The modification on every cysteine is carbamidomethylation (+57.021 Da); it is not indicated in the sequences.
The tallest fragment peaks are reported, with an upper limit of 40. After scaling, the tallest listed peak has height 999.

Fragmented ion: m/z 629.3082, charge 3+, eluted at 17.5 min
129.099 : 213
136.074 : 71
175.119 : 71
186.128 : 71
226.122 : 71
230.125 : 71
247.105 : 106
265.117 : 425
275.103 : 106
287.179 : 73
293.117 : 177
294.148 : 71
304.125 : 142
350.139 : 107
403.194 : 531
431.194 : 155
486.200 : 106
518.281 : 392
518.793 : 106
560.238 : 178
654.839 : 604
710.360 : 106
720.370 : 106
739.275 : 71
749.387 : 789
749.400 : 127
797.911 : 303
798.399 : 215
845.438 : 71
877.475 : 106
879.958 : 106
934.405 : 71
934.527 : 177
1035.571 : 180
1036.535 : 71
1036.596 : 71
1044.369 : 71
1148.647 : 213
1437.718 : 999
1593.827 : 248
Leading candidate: EYGVECITGKPQVSYR
P(correct): 0.99
Modifications: only the fixed ones; Elemental formula: C82H128N22O27S; Calculated mass: 1884.9040 Da; Mass error: -0.7 ppm; Share of listed intensity explained: 58%; Backbone bonds with an ion: 10 of 15; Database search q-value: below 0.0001; Neutral mass: 1884.903 Da; Residues the ladder does not order: E1-Y2, P11-Y15
Fragment assignments: 1437.72 y12, 654.84 y11++, 265.12 a2, 518.28 y9++, 1593.83 y14, 1148.65 y10, 1035.57 y9, 560.24 b5-H2O, 293.12 b2, 934.53 y8, 431.19 b4-H2O, 749.40 y6, 350.14 b3, 275.10 b2-H2O, 710.36 y12-H2O++, 877.48 y7, 136.07 immonium Y, 175.12 y1, 226.12 internal PQ, 934.41 b8-H2O

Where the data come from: Experimental condition: organism: Schwanniomyces etchellsii; strain: CECT 11406; material: yeast cells. Proteins were cut into peptides with trypsin. Data were collected on TripleTOF 6600+.